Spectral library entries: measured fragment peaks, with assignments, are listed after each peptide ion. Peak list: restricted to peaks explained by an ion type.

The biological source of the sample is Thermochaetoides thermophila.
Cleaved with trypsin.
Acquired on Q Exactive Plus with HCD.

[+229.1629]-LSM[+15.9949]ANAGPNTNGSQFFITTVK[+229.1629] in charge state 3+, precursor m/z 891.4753
230.169 31 intact tag
376.275 68 y1
475.344 37 y2
576.392 34 y3
677.439 100 y4
762.403 32 b5
790.522 38 y5
826.460 14 b7-CH4SO
833.438 41 b6
937.593 57 y6
1084.661 21 y7
1101.553 31 b9
Assignment confidence: 0.99

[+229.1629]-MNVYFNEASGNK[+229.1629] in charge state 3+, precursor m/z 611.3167
102.055 5 Imm-E
120.081 39 Imm-F
136.075 36 Imm-Y
216.097 4 internal ASG
226.082 8 internal NE-H2O
230.170 24 intact tag
244.092 13 internal NE
262.118 16 internal FN
361.209 4 b1
376.275 28 y1
391.160 5 internal FNE
473.291 4 y2-NH3
475.253 19 b2
490.318 21 y2
530.312 5 y3-NH3
546.327 17 a3
547.339 57 y3
574.321 80 b3
616.361 4 y4-H2O
617.344 5 y4-NH3
634.371 82 y4
687.398 4 y5-H2O
688.385 3 y5-NH3
705.408 35 y5
709.390 9 a4
737.384 100 b4
816.442 3 y6-H2O
834.450 6 y6
856.458 6 a5
884.453 38 b5
948.493 4 y7
998.496 19 b6
1127.536 6 b7
Assignment confidence: 0.99

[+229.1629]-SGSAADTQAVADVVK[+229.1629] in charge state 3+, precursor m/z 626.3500
143.117 6 internal AV-CO
171.112 7 internal AV
187.070 5 internal AD
189.086 3 internal DT-CO
199.071 8 internal DT-H2O
200.102 3 internal QA
212.103 6 internal TQ-H2O
217.080 3 internal DT
230.113 16 internal TQ
230.170 15 intact tag
286.138 10 internal VAD
327.129 4 internal DTQ-H2O
345.139 3 internal DTQ
357.175 4 internal AVAD
376.274 61 y1
461.255 5 b3
475.343 100 y2
514.281 3 b4-H2O
532.291 36 b4
574.411 39 y3
603.328 40 b5
689.438 60 y4
718.355 85 b6
742.463 3 y5-H2O
760.475 77 y5
801.390 11 b7-H2O
819.403 29 b7
859.543 23 y6
919.464 5 a8
929.454 3 b8-H2O
930.580 13 y7
947.460 24 b8
1001.474 4 b9-NH3
1018.497 33 b9
1117.567 4 b10
1303.630 5 b12
Assignment confidence: 0.99

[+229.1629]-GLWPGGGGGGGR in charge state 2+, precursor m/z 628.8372
112.087 5 Imm-R-NH3
158.092 7 y1-NH3
159.091 4 Imm-W
175.118 19 y1
215.113 3 y2-NH3
230.170 42 intact tag
232.140 4 y2
272.135 3 y3-NH3
287.191 20 b1
336.163 4 y9++
372.279 21 a2
400.274 50 b2
517.246 3 y7
558.359 24 a3
574.268 9 y8
586.354 59 b3
619.833 7 precursor-H2O++
654.293 15 y9-NH3
671.320 100 y9
740.425 4 b5
797.449 7 b6
840.371 4 y10-NH3
854.467 7 b7
857.399 32 y10
911.488 7 b8
968.513 4 b9
970.486 12 y11
1025.528 4 b10
1082.549 9 b11
Assignment confidence: 0.99